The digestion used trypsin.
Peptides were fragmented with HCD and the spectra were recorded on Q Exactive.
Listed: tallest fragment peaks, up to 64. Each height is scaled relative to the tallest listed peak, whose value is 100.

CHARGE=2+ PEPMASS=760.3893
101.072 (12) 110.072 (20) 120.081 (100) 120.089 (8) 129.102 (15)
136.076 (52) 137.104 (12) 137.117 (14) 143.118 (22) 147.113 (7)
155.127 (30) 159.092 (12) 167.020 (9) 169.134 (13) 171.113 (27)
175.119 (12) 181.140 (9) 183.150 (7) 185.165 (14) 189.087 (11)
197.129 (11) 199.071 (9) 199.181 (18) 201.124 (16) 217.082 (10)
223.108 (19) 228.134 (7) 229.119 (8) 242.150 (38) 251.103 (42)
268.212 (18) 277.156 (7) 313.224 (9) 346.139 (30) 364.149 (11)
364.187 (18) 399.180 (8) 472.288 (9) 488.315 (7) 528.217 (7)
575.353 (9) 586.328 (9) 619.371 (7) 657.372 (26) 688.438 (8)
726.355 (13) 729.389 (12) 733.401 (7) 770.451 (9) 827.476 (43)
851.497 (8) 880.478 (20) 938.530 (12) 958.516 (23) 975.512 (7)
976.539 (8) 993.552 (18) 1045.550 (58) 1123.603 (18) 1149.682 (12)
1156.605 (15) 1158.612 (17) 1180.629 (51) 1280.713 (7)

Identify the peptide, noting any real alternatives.
DTFYIFNHVDIK(+8), almost certain, 99%

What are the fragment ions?
120.081  Imm-F
136.076  Imm-Y
155.127  y1
346.139  b3-18
880.478  y7
110.072  Imm-H
993.552  y8
268.212  y2
1156.605  y9
137.117  y1-18
364.149  b3
189.087  a2
217.082  b2
199.071  b2-18
976.539  y8-17
399.180  int. FNH
733.401  y6
619.371  y5

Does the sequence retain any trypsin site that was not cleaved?
No.

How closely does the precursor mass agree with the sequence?
The computed m/z is 760.3872; the error is therefore +2.8 ppm.